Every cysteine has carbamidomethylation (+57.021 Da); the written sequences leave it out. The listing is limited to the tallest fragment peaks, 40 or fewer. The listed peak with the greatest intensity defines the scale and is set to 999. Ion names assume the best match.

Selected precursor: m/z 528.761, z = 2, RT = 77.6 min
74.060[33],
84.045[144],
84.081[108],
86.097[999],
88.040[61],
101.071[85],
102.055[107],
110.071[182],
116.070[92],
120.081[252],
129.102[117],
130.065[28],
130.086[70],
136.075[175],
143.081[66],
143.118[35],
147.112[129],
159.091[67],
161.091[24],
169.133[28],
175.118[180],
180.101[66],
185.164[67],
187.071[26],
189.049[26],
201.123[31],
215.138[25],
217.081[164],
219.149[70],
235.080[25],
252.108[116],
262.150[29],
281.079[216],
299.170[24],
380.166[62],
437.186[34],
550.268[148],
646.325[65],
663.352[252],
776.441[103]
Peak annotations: 281.079 y2 | 252.108 b2 | 380.166 b3 | 437.186 b4 | 550.268 b5 | 663.352 b6 | 776.441 b7 | 217.081 y2-CH4SO | 235.080 b2-NH3 | 646.325 b6-NH3 | 299.170 internal QGL | 84.045 immonium Q-NH3 | 86.097 immonium L/I | 88.040 immonium D | 101.071 immonium Q | 110.071 immonium H
Suggested sequence: NHQGLLLM(ox)D
Estimated probability: 0.99
Close rivals: nothing close
Mods: oxidation on M8
Elemental formula: C44H73N13O15S
Calculated monoisotopic mass: 1055.5070 Da
Bonds covered: 6 of 8
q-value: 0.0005
Neutral mass: 1055.507 Da
Termini: one end was not made by the enzyme

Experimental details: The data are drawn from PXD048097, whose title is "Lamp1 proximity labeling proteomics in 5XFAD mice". The specimen is from Mus musculus. Digested with trypsin. The peptide ions were fragmented by HCD; the mass spectrometer was Q Exactive.